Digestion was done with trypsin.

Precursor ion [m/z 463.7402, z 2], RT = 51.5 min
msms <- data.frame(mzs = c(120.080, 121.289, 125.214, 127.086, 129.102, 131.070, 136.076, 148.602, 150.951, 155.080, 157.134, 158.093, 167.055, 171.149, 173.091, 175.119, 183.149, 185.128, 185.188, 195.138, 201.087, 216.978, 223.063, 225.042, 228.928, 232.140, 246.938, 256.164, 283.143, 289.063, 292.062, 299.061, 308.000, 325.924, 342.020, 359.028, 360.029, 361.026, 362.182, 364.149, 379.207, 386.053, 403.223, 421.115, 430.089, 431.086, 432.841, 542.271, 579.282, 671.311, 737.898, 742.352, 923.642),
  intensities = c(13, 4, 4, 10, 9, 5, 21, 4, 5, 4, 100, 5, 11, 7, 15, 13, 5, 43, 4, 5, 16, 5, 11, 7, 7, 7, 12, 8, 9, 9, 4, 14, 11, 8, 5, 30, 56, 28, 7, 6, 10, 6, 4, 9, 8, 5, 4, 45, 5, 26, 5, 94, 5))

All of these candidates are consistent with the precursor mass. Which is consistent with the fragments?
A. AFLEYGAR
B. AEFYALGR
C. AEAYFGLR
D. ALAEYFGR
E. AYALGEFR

Answer: D

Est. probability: 0.99
Matched peaks: 175.119 is y1 | 232.140 is y2 | 379.207 is y3 | 542.271 is y4 | 671.311 is y5 | 742.352 is y6 | 185.128 is b2 | 256.164 is b3 | 158.093 is y1-NH3 | 362.182 is y3-NH3 | 157.134 is a2 | 173.091 is int. AE-CO | 201.087 is int. AE | 364.149 is int. AEY | 120.080 is immonium F | 136.076 is immonium Y